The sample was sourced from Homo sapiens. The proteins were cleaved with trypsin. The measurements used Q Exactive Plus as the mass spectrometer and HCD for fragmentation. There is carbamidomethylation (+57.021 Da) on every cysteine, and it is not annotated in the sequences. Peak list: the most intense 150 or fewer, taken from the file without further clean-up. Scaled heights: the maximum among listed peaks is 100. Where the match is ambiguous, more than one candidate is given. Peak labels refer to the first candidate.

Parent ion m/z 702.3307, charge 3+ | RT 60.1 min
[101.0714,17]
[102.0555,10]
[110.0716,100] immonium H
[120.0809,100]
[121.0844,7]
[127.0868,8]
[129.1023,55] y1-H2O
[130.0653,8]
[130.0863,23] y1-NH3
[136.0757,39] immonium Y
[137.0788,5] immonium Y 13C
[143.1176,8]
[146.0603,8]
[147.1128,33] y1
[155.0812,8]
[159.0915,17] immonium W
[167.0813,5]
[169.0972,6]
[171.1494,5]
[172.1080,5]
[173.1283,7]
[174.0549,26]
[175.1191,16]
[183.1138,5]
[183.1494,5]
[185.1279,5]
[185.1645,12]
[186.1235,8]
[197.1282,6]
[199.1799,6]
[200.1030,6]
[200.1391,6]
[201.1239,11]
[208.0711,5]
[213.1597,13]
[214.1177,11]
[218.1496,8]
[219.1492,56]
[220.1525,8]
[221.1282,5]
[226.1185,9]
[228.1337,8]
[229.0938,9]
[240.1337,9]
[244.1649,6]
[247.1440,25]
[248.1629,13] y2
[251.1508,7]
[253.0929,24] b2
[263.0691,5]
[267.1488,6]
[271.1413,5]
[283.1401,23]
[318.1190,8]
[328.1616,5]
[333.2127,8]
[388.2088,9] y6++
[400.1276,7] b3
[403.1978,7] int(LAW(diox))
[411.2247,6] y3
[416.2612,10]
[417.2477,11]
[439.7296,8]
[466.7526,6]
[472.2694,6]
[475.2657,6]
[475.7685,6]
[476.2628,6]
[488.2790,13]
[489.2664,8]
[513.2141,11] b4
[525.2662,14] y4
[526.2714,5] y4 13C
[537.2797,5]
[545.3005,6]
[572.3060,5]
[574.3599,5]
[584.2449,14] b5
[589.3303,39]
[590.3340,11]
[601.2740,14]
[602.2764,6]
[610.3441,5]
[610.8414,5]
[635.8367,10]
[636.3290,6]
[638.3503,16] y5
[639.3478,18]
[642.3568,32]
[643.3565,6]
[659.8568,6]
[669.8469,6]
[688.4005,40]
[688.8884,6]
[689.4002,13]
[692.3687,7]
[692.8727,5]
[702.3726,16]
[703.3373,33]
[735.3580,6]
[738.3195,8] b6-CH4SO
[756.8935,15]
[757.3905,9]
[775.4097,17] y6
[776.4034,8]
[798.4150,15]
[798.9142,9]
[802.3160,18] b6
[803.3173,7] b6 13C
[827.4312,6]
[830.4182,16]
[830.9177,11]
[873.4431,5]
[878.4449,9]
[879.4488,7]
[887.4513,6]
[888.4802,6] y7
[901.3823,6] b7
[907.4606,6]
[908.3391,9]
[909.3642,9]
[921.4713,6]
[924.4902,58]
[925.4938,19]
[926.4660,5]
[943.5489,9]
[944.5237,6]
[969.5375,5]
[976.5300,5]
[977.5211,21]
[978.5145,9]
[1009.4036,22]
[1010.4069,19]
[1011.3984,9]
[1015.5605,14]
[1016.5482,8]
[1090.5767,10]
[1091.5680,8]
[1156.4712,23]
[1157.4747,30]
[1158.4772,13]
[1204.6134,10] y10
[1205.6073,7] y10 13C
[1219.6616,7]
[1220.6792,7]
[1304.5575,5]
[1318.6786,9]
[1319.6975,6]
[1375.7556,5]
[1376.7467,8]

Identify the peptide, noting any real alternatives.
HDM(ox)LAW(diox)VNDSLHLNYTK (probable, 90%)

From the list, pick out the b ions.
b2, b3, b4, b5, b6 and b7.

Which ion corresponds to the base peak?
Identity of m/z 110.0716: immonium H - the immonium ion of histidine.

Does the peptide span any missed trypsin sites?
None were missed.